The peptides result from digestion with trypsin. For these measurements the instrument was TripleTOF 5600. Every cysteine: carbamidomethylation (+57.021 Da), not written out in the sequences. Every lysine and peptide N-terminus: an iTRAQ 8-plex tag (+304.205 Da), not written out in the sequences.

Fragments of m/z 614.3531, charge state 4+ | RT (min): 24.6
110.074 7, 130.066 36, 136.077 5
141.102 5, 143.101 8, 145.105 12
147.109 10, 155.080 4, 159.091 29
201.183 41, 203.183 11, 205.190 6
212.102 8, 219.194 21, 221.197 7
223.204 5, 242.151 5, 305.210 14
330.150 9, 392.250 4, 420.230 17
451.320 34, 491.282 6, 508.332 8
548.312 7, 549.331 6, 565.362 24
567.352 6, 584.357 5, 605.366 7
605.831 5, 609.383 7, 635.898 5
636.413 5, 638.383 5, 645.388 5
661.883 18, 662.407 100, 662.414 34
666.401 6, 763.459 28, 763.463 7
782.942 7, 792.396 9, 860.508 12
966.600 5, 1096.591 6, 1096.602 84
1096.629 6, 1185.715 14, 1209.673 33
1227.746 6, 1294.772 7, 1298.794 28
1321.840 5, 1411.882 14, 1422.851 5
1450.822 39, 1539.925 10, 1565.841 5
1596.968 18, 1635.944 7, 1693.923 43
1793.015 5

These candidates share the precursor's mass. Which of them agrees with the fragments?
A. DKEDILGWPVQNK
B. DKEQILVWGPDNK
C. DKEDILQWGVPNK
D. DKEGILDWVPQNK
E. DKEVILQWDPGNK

Candidate C, DKEDILQWGVPNK.

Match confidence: high
Peak assignments: {"451.320": "y1", "565.362": "y2", "662.414": "y3", "420.230": "b1", "491.282": "b3(2+)", "1096.602": "b4", "1209.673": "b5", "661.883": "b6(2+)", "1450.822": "b7", "1693.923": "b9", "1793.015": "b10", "645.388": "y3-NH3", "392.250": "a1", "159.091": "imm W", "305.210": "whole tag"}
Probably mixed in: SVLQRPISLIQGPPGTGK/4 at m/z 614.87, with y3 609.383, y4 666.401, y5 763.459, y6 860.508, b8 1185.715, b9 1298.794, b10 1411.882, b12 1596.968